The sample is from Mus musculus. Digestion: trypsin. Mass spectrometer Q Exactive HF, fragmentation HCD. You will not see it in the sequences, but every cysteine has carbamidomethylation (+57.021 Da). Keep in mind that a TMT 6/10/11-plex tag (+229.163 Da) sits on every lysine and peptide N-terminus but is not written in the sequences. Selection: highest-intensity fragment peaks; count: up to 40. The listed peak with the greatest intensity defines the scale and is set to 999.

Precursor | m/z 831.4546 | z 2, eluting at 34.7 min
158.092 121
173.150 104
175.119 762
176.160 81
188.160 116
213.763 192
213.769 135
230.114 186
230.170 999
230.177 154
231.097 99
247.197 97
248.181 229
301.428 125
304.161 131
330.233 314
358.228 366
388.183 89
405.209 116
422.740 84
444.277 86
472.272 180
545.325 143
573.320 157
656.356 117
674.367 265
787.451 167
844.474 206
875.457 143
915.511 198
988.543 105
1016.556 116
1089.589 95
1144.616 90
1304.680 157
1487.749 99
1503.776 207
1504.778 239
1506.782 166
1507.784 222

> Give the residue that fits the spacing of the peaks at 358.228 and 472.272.
The two peaks differ by 114.044; this matches asparagine (N), residue mass 114.043.

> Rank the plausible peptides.
QNTTLGATQLTER (near certain, 99%)

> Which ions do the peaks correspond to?
- y1-NH3, 158.092
- y1, 175.119
- int. TQ, 230.114
- tag ion, 230.170
- int. TE, 231.097
- y2, 304.161
- a1, 330.233
- b1, 358.228
- y3-NH3, 388.183
- y3, 405.209
- a2, 444.277
- b2, 472.272
- a3, 545.325
- b3, 573.320
- b4-H2O, 656.356
- b4, 674.367
- b5, 787.451
- b6, 844.474
- y8, 875.457
- b7, 915.511
- y9, 988.543
- b8, 1016.556
- y10, 1089.589
- b9, 1144.616
- y12, 1304.680

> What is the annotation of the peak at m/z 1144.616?
The ion b9 gives the peak at m/z 1144.616; it corresponds to the first 9 residues (QNTTLGATQ), charge 1+.

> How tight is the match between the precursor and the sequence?
The m/z should be 831.4546 in theory, so the error is 0.0 ppm.